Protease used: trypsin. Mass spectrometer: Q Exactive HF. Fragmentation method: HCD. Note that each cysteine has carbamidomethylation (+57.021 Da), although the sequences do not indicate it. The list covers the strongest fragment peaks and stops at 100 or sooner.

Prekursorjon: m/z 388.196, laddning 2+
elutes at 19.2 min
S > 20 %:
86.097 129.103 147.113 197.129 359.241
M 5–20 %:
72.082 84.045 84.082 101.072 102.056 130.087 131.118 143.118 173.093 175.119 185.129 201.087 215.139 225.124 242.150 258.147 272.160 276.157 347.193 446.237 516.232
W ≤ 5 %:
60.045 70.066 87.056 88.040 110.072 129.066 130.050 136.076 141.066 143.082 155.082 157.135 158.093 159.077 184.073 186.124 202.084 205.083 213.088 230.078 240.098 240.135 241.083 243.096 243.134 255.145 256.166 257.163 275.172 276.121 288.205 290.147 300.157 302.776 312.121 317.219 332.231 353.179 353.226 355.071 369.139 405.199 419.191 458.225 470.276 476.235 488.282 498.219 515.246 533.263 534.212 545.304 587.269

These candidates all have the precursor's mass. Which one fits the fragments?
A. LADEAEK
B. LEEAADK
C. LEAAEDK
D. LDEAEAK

LADEAEK (A). Counting the matched b and y ions gives 6 for A, 3 for B, 3 for C and 2 for D.

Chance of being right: 95%
Ion assignments: [(84.05, "E-H2O immonium"), (84.08, "K-NH3 immonium"), (86.10, "L/I immonium"), (88.04, "D immonium"), (102.06, "E immonium"), (129.10, "y1-H2O"), (130.09, "y1-NH3"), (147.11, "y1"), (157.14, "a2"), (185.13, "b2"), (258.15, "y2-H2O"), (272.16, "a3"), (276.16, "y2"), (300.16, "b3"), (347.19, "y3"), (458.23, "y4-H2O"), (476.24, "y4")]